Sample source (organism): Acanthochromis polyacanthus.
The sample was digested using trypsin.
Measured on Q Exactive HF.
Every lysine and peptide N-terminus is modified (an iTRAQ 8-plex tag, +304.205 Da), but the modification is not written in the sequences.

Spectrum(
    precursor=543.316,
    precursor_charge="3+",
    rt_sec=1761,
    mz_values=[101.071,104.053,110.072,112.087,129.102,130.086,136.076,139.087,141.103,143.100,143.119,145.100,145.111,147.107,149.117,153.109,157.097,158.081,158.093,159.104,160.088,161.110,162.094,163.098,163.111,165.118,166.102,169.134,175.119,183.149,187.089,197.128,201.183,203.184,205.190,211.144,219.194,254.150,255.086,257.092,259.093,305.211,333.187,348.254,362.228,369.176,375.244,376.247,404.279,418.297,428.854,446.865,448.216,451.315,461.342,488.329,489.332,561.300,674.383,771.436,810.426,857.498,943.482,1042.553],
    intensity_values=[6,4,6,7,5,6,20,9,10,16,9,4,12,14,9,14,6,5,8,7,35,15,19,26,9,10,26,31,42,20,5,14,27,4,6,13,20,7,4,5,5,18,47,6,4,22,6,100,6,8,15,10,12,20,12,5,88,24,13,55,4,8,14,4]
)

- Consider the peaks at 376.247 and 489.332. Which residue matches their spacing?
  Difference 113.085, in line with leucine or isoleucine (L/I) (residue mass 113.084).

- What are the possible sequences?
  AIPVGDPLLDGTR
Reliability: confident
Not ruled out: n/a

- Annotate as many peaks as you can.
  175.119 y1; 333.187 y3; 448.216 y4; 561.300 y5; 674.383 y6; 771.436 y7; 943.482 y9; 1042.553 y10; 376.247 b1; 489.332 b2; 857.498 b6; 158.093 y1-NH3; 348.254 a1; 461.342 a2; 129.102 int VG-CO; 157.097 int VG; 169.134 int PV-CO; 183.149 int IP-CO; 197.128 int PV; 211.144 int IP; 254.150 int PVG; 369.176 int PVGD; 112.087 imm R-NH3; 305.211 intact tag

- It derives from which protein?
  Aldehyde dehydrogenase 9 family, member A1a, tandem duplicate 2 (A0A3Q1F8D8), residues 325 to 337.

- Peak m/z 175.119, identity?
  What appears at m/z 175.119 is y1, namely the last residue (R), charge 1+.

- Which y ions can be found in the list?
  y1, y3, y4, y5, y6, y7, y9 and y10.